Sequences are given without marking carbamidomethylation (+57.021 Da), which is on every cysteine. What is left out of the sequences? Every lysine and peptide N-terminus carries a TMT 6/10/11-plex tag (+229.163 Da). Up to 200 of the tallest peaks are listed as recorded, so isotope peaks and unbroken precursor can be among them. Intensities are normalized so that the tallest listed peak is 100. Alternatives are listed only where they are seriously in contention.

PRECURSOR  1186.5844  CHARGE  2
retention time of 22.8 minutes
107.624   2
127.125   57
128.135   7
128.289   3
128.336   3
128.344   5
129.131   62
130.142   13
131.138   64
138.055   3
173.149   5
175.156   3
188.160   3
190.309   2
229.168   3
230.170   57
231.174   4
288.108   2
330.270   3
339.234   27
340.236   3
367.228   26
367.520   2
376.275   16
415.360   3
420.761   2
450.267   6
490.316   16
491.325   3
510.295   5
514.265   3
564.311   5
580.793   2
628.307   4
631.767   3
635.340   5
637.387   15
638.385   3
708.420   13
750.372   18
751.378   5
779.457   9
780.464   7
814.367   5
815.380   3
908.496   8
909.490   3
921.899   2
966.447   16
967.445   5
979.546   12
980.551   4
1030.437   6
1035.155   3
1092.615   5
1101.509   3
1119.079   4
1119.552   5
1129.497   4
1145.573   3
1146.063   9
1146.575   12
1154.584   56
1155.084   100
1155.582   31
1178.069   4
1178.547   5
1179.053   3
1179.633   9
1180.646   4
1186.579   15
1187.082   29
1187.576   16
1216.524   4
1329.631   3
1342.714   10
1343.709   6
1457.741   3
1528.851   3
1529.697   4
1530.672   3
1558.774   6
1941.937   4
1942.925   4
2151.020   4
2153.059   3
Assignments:
376.275,y1 +K
490.316,y2 +N
637.387,y3 +F
708.420,y4 +A
779.457,y5 +A
908.496,y6 +E
979.546,y7 +A
1092.615,y8 +I
1179.633,y9 +S
1342.714,y10 +Y
1457.741,y11 +D
1558.774,y12 +T
367.228,b1 +H
514.265,b2 +M(+15.99)
628.307,b3 +N
814.367,b5 +AD
1030.437,b7 +TD
1941.937,y16-CH4SO
450.267,b2-CH4SO
635.340,b4-CH4SO
750.372,b5-CH4SO
966.447,b7-CH4SO
631.767,b9-H2O²⁺
1529.697,b12-CH4SO
339.234,a1
1154.584,prec-CH4SO²⁺
1178.069,prec-NH3²⁺
1186.579,prec²⁺
230.170,tag ion
127.125,reporter ion
128.135,reporter ion
129.131,reporter ion
130.142,reporter ion
131.138,reporter ion
231.174,tag ion+i
340.236,a1+i
638.385,y3+i
751.378,b5-CH4SO+i
780.464,y5+i
967.445,b7-CH4SO+i
980.551,y7+i
1155.084,prec-CH4SO²⁺+i
1155.582,prec-CH4SO²⁺+2i
1180.646,y9+i
1187.082,prec²⁺+i
1187.576,prec²⁺+2i
1343.709,y10+i
1942.925,y16-CH4SO+i
Call: HM(+15.99)NADTDYSIAEAAFNK (99%)
Calculated monoisotopic mass: 2371.1520 Da
Precursor error: +0.9 ppm
Share of listed intensity explained: 85%
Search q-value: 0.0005
Protein match: Maltose/maltodextrin-binding periplasmic protein (malE, P0AEX9)
Protein positions: 229-245
Taxon: Escherichia coli
Measured neutral mass: 2371.154 Da

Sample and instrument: The sample was taken from Gallus gallus. Experimental condition: strain: specific-pathogen-free chicken; material: bursa of Fabricius; fraction: 8. Digest: trypsin. Acquisition: HCD on Q Exactive Plus.